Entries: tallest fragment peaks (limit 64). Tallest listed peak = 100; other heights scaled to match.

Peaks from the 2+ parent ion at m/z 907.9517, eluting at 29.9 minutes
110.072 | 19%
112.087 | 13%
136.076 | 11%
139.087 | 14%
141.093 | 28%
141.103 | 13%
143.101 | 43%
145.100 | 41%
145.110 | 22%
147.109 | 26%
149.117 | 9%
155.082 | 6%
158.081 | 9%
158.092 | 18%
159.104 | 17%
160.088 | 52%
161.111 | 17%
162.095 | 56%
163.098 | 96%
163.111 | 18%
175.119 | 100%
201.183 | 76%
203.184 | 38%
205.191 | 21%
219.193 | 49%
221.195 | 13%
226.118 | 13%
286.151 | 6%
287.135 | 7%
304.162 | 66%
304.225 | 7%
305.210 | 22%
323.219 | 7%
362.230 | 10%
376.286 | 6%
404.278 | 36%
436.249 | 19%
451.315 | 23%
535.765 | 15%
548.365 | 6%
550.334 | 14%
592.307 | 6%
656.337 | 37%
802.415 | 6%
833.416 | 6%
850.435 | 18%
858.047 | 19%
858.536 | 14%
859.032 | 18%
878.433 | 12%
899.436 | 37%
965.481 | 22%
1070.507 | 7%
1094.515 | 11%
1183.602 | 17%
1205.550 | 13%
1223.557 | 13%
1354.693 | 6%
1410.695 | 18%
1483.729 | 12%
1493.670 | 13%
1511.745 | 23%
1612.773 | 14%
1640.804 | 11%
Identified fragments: 175.12 = y1+ +R | 304.16 = y2+ +E | 802.42 = y7+ | 965.48 = y8+ +Y | 1094.52 = y9+ +E | 1223.56 = y10+ +E | 436.25 = b1+ +(itraq8)-M | 850.44 = b4+ +REE | 1070.51 = b6+ +YG | 535.77 = b6++ | 1183.60 = b7+ +I | 592.31 = b7++ | 656.34 = b8++ +Q | 1511.75 = b10+ +AE | 1640.80 = b11+ +E | 158.09 = y1-NH3+ | 286.15 = y2-H2O+ | 287.14 = y2-NH3+ | 1205.55 = y10-H2O+ | 833.42 = b4-NH3+ | 899.44 = p-NH3++ | 112.09 = imm(R-NH3) | 136.08 = imm(Y)
Best candidate: (itraq8)-MREEYGIQAEER (very high)
Chemical formula: C69[13C]7H123N22[15N]O26S | Calculated monoisotopic mass: 1813.8936 Da | Precursor error: -2.6 ppm | Explained intensity: 34% | Cleavages seen: 10 of 11 | Protein: Synemin (SYNM, O15061) | Protein positions: 258-269 | Protein's organism: Homo sapiens | Measured neutral mass: 1813.889 Da | Order taken from the database: A9-E10

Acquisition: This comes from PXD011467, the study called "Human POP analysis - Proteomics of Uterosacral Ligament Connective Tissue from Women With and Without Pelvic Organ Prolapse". Organism of origin: Homo sapiens. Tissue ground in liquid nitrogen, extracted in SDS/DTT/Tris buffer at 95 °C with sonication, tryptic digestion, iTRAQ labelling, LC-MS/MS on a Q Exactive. The sample was digested using trypsin. The mass spectrometer used for acquisition was Q Exactive.